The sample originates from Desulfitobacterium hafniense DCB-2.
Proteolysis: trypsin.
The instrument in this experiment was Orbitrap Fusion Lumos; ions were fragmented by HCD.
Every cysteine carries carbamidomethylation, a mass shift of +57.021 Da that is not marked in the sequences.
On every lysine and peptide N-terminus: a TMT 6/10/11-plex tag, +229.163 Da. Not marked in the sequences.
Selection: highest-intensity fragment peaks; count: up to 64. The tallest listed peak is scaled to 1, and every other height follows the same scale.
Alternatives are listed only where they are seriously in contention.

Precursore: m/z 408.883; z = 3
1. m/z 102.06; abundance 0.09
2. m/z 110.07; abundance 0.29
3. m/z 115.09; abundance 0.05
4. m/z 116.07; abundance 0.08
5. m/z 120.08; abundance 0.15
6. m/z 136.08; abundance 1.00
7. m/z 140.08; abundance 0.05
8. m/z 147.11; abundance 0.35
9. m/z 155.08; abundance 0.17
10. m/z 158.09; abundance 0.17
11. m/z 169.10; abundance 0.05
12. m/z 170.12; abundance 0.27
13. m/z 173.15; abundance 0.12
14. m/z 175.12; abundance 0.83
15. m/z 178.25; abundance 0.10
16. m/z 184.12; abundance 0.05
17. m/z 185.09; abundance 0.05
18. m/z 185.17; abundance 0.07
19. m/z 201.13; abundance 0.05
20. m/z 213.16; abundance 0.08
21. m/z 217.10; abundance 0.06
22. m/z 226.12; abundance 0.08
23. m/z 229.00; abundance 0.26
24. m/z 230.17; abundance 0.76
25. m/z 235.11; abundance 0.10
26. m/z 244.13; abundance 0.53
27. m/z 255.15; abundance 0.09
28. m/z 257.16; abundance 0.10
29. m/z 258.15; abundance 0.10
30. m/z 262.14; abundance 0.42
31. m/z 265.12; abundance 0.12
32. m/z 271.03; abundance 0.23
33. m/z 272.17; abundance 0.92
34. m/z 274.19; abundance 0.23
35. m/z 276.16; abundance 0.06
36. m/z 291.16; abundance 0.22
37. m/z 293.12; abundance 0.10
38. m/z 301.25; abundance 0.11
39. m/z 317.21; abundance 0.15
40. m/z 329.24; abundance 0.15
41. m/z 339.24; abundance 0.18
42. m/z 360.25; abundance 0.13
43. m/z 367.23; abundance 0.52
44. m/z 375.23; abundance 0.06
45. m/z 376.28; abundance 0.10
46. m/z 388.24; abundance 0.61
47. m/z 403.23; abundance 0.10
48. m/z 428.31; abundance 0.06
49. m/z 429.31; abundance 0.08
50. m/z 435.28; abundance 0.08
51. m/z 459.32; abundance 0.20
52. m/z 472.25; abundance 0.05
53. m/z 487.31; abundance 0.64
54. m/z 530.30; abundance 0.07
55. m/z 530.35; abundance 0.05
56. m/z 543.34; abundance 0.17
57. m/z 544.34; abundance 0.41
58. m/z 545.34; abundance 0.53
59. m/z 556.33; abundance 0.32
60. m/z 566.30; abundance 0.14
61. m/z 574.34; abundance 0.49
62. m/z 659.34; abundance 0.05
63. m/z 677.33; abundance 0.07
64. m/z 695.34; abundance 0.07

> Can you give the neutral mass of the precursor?
1223.627 Da [(m/z − 1.00728) × 3].

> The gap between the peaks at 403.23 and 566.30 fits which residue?
gap=163.07; residue=tyrosine (Y); residue mass=163.06

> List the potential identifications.
- HYEYEVR [99%]

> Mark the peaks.
imm(Y): 136.08
y1: 175.12
cleaved tag: 230.17
b1: 367.23
imm(H): 110.07
y2: 274.19
a1: 339.24
y1-NH3: 158.09
y4: 566.30
y2-NH3: 257.16
y3: 403.23
imm(E): 102.06
y5: 695.34
y5-H2O: 677.33
b2: 530.30
b3: 659.34
b1^2: 184.12